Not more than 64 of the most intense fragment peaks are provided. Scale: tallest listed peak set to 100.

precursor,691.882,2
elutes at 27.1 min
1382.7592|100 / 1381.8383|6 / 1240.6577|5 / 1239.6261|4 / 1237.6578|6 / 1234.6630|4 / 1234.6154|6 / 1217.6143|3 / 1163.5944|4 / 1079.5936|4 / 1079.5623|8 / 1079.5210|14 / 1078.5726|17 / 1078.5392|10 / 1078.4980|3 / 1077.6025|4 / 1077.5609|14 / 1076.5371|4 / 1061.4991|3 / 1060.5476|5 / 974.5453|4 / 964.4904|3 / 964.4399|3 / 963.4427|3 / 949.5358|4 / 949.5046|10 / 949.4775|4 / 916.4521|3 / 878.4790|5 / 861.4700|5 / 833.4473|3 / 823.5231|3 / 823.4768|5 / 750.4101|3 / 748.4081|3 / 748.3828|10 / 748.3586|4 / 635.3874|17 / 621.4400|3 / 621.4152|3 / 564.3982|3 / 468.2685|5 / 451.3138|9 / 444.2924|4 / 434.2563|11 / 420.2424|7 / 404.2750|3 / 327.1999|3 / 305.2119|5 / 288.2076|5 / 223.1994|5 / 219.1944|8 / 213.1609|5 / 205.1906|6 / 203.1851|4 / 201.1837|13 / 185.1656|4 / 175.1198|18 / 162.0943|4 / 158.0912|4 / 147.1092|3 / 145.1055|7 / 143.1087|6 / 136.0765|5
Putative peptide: (itraq8)-EAQDILYAR 0.99
Formula: C54[13C]7H99N16[15N]O19 | Calculated mass: 1381.7508 Da | Backbone bonds with an ion: 7 of 8 | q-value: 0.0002 | Protein match: Citramalyl-CoA lyase (CLYBL, A0ABI7WN51) | Residues: 309-317 | Protein's organism: Felis catus | Residues whose order the peaks leave open: Y7-A8
Fragment assignments: immonium Y (136.0765) | y1-NH3 (158.0912) | y1 (175.1198) | whole tag (305.2119) | b1 (434.2563) | y5 (635.3874) | b4 (748.3828) | y6 (750.4101) | b5 (861.4700) | y7 (878.4790) | y8 (949.5046) | b6 (974.5453) | precursor (1382.7592)

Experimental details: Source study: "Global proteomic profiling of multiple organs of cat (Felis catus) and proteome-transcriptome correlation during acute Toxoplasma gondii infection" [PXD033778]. Biological source: Felis catus. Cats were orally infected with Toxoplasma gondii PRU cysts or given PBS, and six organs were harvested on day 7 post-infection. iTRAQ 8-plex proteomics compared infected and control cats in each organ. The sample: time: 7 days post-infection. Digest: trypsin. For these measurements the instrument was TripleTOF 5600.